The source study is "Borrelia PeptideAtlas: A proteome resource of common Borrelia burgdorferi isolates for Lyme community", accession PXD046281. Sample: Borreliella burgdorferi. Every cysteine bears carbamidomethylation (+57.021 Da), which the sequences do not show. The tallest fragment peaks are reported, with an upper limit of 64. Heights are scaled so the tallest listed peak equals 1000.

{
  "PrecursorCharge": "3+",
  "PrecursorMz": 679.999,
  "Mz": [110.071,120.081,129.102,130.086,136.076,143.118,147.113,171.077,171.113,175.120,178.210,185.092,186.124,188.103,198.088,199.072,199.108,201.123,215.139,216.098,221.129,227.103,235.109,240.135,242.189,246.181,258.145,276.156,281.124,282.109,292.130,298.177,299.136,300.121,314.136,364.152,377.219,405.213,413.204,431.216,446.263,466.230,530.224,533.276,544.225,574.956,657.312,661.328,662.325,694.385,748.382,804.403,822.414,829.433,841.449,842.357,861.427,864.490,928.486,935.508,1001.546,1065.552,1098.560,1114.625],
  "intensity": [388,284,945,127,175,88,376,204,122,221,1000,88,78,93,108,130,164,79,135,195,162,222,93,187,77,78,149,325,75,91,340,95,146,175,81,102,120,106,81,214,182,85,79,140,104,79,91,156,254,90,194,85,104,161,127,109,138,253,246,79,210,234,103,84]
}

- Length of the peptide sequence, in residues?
  Number of residues: 18.

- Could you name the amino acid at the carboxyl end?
  Lysine [K].

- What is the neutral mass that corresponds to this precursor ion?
  A neutral mass of 2036.975 Da follows from (m/z − 1.00728) × 3.

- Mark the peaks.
  147.113: y1 | 246.181: y2 | 694.385: y6 | 841.449: y7 | 928.486: y8 | 1065.552: y9 | 533.276: y9++ | 748.382: y13++ | 861.427: y15++ | 216.098: b2 | 129.102: y1-H2O | 130.086: y1-NH3 | 864.490: y8-CH4SO | 1001.546: y9-CH4SO | 1114.625: y10-CH4SO | 829.433: y15-CH4SO++ | 198.088: b2-H2O | 199.072: b2-NH3 | 299.136: b3-H2O | 300.121: b3-NH3 | 842.357: b8-H2O | 188.103: a2 | 314.136: PES internal | 431.216: STEI internal | 544.225: PESTE internal | 657.312: PESTEI internal | 110.071: immonium H | 120.081: immonium F

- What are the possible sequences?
  QSTPESTEIHSFLSTM[+15.9949]VK (0.99)

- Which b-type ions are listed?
  b2.

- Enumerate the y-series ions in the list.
  y1, y2, y6, y7, y8, y9, y13 and y15.

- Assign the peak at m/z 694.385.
  mz=694.385; ion=y6; description=the last 6 residues (LSTMVK), charge 1+